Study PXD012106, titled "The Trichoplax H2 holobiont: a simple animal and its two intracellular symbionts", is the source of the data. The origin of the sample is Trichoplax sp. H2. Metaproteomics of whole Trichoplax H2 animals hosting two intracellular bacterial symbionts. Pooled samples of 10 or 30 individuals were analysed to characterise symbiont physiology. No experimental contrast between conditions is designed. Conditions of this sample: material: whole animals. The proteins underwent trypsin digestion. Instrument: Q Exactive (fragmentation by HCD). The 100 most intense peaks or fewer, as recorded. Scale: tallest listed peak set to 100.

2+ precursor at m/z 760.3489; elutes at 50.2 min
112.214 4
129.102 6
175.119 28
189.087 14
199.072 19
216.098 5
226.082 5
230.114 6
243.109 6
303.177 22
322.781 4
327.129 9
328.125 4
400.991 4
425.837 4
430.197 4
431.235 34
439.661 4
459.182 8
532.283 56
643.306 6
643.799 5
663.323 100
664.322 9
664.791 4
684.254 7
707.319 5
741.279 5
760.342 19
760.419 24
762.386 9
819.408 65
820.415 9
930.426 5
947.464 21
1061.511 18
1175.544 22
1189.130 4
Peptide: DTQNNQGVMTQQR (confident)
Mods: none; Formula: C58H98N22O24S; Error: -0.8 ppm; Backbone bonds with an ion: 10 of 12; Observed mass: 1518.683 Da
Peak identities:
175.119 y1
303.177 y2
431.235 y3
532.283 y4
663.323 y5
762.386 y6
819.408 y7
947.464 y8
1061.511 y9
1175.544 y10
459.182 b4
643.306 y11-H2O++
643.799 y11-NH3++
199.072 b2-H2O
327.129 b3-H2O
684.254 b6-NH3
741.279 b7-NH3
189.087 a2
760.342 precursor++
230.114 int(TQ)
243.109 int(QN)
664.322 y5 isotope
820.415 y7 isotope